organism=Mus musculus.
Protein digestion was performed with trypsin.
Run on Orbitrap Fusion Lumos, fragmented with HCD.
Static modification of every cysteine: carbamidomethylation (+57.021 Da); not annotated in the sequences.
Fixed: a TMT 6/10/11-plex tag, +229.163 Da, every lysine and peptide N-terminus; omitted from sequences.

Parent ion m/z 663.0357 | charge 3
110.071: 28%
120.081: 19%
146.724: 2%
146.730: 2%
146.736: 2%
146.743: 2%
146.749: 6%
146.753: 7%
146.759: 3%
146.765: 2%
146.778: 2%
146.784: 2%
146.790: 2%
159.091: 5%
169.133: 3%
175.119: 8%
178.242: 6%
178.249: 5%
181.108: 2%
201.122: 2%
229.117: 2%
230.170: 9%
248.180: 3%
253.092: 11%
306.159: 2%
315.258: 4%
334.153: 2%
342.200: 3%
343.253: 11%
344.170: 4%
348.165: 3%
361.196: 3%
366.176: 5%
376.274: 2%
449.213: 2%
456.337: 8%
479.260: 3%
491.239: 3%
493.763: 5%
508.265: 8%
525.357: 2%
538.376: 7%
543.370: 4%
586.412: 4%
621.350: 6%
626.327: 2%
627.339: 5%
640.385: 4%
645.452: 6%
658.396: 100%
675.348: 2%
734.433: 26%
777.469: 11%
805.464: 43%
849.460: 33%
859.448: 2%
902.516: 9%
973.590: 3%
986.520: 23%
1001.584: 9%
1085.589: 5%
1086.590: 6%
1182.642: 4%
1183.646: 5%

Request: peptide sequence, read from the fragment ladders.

At charge 3+, a precursor m/z of 663.0357 gives a neutral mass of 1986.085 Da.

y series, read from the C-terminus, beginning at water plus a proton (19.018):
y1 175.119: +156.101 = R
y2 361.196: +186.077 = W
y3 508.265: +147.069 = F
y4 621.350: +113.085 = L/I
y5 734.433: +113.083 = L/I
y6 849.460: +115.027 = D
y7 986.520: +137.060 = H
y8 1085.589: +99.069 = V
y9 1182.642: +97.053 = P
Delta mass, final y ion to intact peptide (MH+): 804.45 = a gap (residues unknown)

b ladder, starting at 1.007 for a proton, read from the N-terminus:
b1 343.253: +342.246 = L/I with the terminal +229.16
b2 456.337: +113.084 = L/I
b3 543.370: +87.033 = S
b4 658.396: +115.026 = D
b5 805.464: +147.068 = F
b6 902.516: +97.052 = P
b7 1001.584: +99.068 = V

Calculated mass 1986.093 Da; matched peptide LLSDFPVHDLIFWR. Caveat: nothing in these steps tells L from I.

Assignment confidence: near certain
Explained peaks: [(110.071, "imm(H)"), (120.081, "imm(F)"), (159.091, "imm(W)"), (175.119, "y1"), (201.122, "internal LS"), (229.117, "internal DL"), (230.170, "intact tag"), (253.092, "internal HD"), (306.159, "internal FW-CO"), (315.258, "a1"), (334.153, "internal FW"), (342.200, "internal DLI"), (343.253, "b1"), (344.170, "y2-NH3"), (361.196, "y2"), (366.176, "internal HDL"), (449.213, "internal PVHD"), (456.337, "b2"), (479.260, "internal HDLI"), (491.239, "y3-NH3"), (493.763, "y7^2+"), (508.265, "y3"), (525.357, "b3-H2O"), (543.370, "b3"), (621.350, "y4"), (627.339, "b9^2+"), (640.385, "b4-H2O"), (658.396, "b4"), (734.433, "y5"), (777.469, "a5"), (805.464, "b5"), (849.460, "y6"), (902.516, "b6"), (973.590, "a7"), (986.520, "y7"), (1001.584, "b7"), (1085.589, "y8"), (1086.590, "y8 M+1"), (1182.642, "y9"), (1183.646, "y9 M+1")]